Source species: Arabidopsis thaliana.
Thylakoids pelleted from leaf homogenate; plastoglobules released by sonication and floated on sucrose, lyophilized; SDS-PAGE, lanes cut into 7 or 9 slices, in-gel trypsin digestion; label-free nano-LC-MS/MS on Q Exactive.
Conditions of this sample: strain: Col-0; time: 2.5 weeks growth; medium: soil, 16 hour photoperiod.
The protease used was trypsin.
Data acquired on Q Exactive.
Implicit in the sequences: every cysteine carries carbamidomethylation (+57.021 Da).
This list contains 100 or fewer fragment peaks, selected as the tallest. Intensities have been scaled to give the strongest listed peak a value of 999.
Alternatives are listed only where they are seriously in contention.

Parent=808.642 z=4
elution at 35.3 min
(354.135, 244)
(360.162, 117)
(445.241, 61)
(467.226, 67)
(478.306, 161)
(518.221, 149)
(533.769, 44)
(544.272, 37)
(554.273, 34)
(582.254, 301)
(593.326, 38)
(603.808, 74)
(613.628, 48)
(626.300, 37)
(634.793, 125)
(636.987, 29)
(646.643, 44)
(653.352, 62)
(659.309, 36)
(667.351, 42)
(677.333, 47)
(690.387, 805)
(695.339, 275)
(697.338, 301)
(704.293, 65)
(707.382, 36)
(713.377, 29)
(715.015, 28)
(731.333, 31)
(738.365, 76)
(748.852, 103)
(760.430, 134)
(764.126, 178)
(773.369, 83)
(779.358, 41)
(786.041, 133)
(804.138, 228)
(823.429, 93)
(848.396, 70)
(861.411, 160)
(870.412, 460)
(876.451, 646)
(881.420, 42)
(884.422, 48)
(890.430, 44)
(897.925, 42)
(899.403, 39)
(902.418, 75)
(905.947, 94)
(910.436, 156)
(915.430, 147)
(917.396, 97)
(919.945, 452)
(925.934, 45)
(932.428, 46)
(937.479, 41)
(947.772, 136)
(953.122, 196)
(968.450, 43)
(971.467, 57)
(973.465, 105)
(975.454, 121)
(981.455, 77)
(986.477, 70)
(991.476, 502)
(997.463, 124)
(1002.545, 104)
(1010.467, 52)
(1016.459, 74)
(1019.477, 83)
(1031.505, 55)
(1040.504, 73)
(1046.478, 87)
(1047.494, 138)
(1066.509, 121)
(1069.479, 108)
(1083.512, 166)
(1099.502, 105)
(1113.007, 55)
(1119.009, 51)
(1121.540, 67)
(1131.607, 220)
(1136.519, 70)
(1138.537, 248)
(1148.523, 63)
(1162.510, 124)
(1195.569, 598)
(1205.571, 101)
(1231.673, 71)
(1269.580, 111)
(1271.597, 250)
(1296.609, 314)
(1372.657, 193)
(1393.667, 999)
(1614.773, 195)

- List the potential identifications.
  * SHELDLKNESDIDKDVPTGFDGEPDFLAK (high)

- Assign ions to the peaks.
  478.306: y4
593.326: y5
690.387: y6
876.451: y8
991.476: y9
1138.537: y10
1195.569: y11
1296.609: y12
1393.667: y13
697.338: y13 2+
925.934: y17 2+
1083.512: y20 2+
354.135: b3
467.226: b4
582.254: b5
695.339: b6
823.429: b7
937.479: b8
1066.509: b9
533.769: b9 2+
634.793: b11 2+
748.852: b13 2+
870.412: b15 2+
919.945: b16 2+
613.628: b16 3+
968.450: b17 2+
1047.494: b19 2+
786.041: b21 3+
1271.597: b23 2+
973.465: y9-H2O
738.365: y14-NH3 2+
1031.505: y19-NH3 2+
677.333: b6-H2O
1136.519: b10-NH3
861.411: b15-H2O 2+
1010.467: b18-NH3 2+
804.138: parent-H2O 4+